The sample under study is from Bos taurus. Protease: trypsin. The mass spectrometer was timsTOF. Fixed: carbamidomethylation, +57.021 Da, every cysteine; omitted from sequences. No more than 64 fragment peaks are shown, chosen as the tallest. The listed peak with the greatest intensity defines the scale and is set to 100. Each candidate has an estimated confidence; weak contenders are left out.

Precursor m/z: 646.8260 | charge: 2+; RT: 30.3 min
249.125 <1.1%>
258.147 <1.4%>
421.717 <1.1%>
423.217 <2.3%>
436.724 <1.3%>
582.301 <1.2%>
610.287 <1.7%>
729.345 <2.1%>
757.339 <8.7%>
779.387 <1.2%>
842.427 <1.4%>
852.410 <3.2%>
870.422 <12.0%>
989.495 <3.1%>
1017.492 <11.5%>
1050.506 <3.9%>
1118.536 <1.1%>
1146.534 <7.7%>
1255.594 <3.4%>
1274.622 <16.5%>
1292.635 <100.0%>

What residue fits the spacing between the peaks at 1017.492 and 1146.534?
The match is glutamate (E): gap 129.042, residue mass 129.043.

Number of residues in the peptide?
10 residues.

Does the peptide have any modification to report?
Modifications to report: none.

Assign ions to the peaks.
423.217 (y3) | 779.387 (y6) | 1050.506 (y8) | 582.301 (y9 2+) | 757.339 (b6) | 870.422 (b7) | 1017.492 (b8) | 1146.534 (b9) | 610.287 (b5-H2O) | 852.410 (b7-H2O) | 729.345 (a6) | 842.427 (a7) | 989.495 (a8) | 1118.536 (a9) | 1292.635 (parent)

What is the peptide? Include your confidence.
ELDRNELFEK, 99%

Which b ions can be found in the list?
b6, b7, b8 and b9.